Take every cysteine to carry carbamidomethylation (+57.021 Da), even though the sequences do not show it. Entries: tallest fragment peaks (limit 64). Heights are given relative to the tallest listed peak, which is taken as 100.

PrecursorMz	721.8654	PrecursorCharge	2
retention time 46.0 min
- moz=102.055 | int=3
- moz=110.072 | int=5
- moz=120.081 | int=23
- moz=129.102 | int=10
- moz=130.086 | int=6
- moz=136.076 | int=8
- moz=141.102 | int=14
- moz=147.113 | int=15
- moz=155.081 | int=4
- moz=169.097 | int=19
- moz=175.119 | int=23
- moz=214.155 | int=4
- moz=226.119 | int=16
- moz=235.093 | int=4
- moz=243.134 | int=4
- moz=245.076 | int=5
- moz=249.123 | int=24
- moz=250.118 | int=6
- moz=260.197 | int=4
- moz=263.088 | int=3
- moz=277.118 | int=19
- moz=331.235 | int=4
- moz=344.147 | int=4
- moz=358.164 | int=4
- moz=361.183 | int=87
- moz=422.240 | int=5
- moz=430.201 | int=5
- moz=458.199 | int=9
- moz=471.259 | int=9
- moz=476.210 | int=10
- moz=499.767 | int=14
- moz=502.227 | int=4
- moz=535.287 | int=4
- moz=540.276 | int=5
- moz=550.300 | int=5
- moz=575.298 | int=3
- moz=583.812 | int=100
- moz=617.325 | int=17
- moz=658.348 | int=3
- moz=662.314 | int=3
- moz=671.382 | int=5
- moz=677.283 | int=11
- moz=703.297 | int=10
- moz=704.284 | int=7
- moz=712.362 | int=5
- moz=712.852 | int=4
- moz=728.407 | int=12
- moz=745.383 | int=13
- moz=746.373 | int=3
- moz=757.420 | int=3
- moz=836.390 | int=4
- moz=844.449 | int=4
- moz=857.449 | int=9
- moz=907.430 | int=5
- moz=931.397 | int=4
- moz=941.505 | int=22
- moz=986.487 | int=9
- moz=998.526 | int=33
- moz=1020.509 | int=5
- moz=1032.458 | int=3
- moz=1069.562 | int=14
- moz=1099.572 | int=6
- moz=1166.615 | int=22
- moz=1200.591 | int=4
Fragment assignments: 102.055 imm(E), 120.081 imm(F), 129.102 y1-H2O, 130.086 y1-NH3, 141.102 internal PA-CO, 147.113 y1, 155.081 internal GP, 169.097 internal PA, 226.119 internal PAG, 249.123 a2, 260.197 y2, 277.118 b2, 331.235 y3, 422.240 internal PAGPV, 471.259 y9^2, 499.767 y10^2, 502.227 b5, 535.287 y11^2, 550.300 internal PAGPVQ, 575.298 y12-NH3^2, 583.812 y12^2, 617.325 y6, 745.383 y7, 844.449 y8, 941.505 y9, 998.526 y10, 1069.562 y11, 1166.615 y12
Peptide candidates:
1. FEPAGPVQGNDAIK (99%)
Modified residues: none; Chemical formula: C64H99N17O21; Share of listed intensity explained: 59%; Cleavages seen: 10 of 13; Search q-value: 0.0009; Precursor neutral mass: 1441.716 Da

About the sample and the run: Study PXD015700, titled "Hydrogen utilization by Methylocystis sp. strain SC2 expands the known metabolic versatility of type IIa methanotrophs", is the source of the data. organism=Methylocystis hydrogenophila. Experimental condition: strain: SC2; material: cells. Enzymatic digestion was performed using trypsin. Instrument = Q Exactive.